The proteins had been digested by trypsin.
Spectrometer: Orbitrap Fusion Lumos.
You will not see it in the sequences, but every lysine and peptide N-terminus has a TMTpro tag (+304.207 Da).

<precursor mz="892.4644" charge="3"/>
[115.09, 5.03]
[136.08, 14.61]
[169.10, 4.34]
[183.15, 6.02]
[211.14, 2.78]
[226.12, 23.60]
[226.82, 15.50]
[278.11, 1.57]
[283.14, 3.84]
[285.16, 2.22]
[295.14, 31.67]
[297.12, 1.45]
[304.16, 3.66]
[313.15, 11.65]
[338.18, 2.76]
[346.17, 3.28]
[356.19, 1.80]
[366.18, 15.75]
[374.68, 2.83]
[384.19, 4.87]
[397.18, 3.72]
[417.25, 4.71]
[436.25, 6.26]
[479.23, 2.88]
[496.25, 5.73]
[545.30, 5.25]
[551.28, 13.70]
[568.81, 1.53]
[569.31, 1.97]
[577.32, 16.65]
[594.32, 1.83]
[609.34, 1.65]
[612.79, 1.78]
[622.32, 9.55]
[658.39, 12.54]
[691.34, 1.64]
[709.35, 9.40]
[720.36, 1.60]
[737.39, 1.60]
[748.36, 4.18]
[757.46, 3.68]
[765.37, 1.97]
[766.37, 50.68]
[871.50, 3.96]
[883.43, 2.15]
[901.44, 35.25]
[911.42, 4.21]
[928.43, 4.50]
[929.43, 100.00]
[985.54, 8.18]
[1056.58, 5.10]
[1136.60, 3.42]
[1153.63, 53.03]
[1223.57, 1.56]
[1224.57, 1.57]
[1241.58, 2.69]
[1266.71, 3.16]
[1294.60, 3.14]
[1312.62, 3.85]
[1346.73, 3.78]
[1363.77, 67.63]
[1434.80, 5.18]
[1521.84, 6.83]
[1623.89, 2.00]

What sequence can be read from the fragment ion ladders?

The precursor at m/z 892.4644, charge 3+, has a neutral mass of 2674.371 Da.

Reading from the C-terminal end, the y series starts at water plus a proton (19.018):
y2 304.16: +285.14 = perhaps E + R, or V + W (order unknown)
y3 417.25: +113.09 = L/I
y4 545.30: +128.05 = Q
y5 658.39: +113.09 = L/I
y6 757.46: +99.07 = V
y7 871.50: +114.04 = N
y8 985.54: +114.04 = N
y9 1056.58: +71.04 = A
y10 1153.63: +97.05 = P
y11 1266.71: +113.08 = L/I
y12 1363.77: +97.06 = P
y13 1434.80: +71.03 = A
y14 1521.84: +87.04 = S
Subtracting the last y ion from MH+: 1153.54 = a gap that this step does not resolve

The b ions, taken from the N-terminus, build up from a proton (1.007):
b1 436.25: +435.24 = M with the terminal +304.21
b2 551.28: +115.03 = D
b3 622.32: +71.04 = A
b4 709.35: +87.03 = S
b5 766.37: +57.02 = G
b6 929.43: +163.06 = Y
b(n) 1241.58: +312.15 = a gap that this step does not resolve
b(n) 1312.62: +71.04 = A

The complement of y 1521.84 lies 225.12 from b 929.43: perhaps P + Q (order unknown)

Together the steps give MDASGY[225.12]SAPLPANNVLQL[285.14], with each open stretch written as its mass. Each L may be isoleucine.

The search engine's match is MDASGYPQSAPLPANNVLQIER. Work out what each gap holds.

- PQ: calculated 225.111, observed 225.12
- ER: calculated 285.144, observed 285.14
Total: 2674.371 Da calculated, 2674.371 Da from the precursor.

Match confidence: near certain
Assigned peaks:
  136.08 imm(Y)
  169.10 int(AP)
  183.15 int(PL-CO)
  211.14 int(PL)
  226.12 int(PQ)
  283.14 int(PAN)
  295.14 int(PQS-H2O)
  304.16 y2
  313.15 int(PQS)
  384.19 int(PQSA)
  397.18 int(PANN)
  417.25 y3
  436.25 b1
  496.25 int(PANNV)
  545.30 y4
  551.28 b2
  568.81 y10-NH3++
  569.31 y10-NH3++ isotope
  577.32 y10++
  594.32 a3
  609.34 int(PANNVL)
  622.32 b3
  658.39 y5
  691.34 b4-H2O
  709.35 b4
  748.36 b5-H2O
  757.46 y6
  766.37 b5
  871.50 y7
  901.44 a6
  911.42 b6-H2O
  929.43 b6
  985.54 y8
  1056.58 y9
  1136.60 y10-NH3
  1153.63 y10
  1223.57 b9-H2O
  1224.57 b9-H2O isotope
  1241.58 b9
  1266.71 y11
  1294.60 b10-H2O
  1312.62 b10
  1346.73 y12-NH3
  1363.77 y12
  1434.80 y13
  1521.84 y14